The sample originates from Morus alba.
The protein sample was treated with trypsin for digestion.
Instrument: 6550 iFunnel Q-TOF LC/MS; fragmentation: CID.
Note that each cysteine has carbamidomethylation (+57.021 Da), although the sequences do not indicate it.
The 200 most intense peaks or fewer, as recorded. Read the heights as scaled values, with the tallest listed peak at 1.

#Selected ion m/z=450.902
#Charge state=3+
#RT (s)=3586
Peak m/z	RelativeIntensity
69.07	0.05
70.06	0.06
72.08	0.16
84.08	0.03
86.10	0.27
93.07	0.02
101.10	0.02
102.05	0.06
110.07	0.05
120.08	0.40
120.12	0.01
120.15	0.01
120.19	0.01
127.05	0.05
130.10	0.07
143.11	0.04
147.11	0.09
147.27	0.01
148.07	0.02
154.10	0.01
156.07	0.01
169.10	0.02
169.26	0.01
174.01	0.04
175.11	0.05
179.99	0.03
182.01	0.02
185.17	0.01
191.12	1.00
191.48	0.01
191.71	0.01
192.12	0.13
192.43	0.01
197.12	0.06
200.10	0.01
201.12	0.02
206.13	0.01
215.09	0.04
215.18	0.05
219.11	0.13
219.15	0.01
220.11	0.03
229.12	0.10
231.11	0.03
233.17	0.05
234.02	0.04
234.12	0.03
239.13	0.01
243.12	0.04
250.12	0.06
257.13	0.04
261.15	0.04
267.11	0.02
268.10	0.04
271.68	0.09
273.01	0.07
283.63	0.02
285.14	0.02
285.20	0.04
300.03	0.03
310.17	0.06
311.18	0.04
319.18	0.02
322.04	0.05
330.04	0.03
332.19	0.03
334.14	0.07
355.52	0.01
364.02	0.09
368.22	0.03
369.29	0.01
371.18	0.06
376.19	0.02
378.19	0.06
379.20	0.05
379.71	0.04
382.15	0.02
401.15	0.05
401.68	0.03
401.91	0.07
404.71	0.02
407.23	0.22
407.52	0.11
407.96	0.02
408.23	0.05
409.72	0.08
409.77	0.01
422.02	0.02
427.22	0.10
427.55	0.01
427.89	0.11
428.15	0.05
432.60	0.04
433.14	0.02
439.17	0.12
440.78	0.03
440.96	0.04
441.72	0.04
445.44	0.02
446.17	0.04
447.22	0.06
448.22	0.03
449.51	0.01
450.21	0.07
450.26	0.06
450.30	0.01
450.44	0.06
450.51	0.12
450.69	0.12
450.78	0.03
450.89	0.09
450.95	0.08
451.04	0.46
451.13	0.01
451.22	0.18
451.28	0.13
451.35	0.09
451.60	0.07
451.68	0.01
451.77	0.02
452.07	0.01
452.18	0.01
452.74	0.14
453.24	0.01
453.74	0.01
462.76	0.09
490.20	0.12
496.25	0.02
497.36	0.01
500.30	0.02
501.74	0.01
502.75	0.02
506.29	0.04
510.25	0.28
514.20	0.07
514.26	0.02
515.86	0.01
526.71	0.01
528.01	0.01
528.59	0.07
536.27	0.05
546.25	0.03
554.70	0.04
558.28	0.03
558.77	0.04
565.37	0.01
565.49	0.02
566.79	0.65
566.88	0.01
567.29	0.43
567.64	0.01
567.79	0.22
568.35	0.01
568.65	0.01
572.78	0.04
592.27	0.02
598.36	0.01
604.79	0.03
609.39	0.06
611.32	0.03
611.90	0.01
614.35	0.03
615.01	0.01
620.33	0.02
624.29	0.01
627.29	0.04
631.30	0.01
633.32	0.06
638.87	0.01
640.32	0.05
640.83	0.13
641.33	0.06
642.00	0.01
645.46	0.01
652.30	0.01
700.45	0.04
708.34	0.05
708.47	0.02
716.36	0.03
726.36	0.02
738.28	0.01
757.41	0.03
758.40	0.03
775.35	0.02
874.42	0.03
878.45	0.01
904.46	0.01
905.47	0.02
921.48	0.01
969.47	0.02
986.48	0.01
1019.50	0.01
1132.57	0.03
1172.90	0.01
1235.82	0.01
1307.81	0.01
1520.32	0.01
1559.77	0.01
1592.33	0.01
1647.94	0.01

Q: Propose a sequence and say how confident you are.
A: AFLDFHNVPYK - 99%

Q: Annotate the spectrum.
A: 70.06 imm. P | 72.08 imm. V | 84.08 imm. K-NH3 | 86.10 imm. L/I | 120.08 imm. F | 147.11 y1 | 191.12 a2 | 219.11 b2 | 220.11 b2 isotope | 310.17 y2 | 332.19 b3 | 379.20 y6++ | 407.23 y3 | 408.23 y3 isotope | 447.22 b4 | 452.74 y7++ | 501.74 y8-NH3++ | 506.29 y4 | 510.25 y8++ | 514.20 DFHN internal | 558.28 y9-NH3++ | 566.79 y9++ | 567.29 y9++ isotope | 567.79 y9++ 2nd isotope | 620.33 y5 | 640.32 y10++ | 757.41 y6 | 904.46 y7 | 1019.50 y8 | 1132.57 y9

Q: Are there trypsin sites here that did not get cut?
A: Missed cleavages: none.

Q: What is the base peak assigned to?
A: You are looking at a2 at m/z 191.12, which corresponds to the first 2 residues (AF), charge 1+, minus CO.

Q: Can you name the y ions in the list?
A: y1, y2, y3, y4, y5, y6, y7, y8, y9 and y10.

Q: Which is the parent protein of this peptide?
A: Prostaglandin E synthase 2 (L484_015996, W9R9U2, Morus notabilis), residues 112 to 122.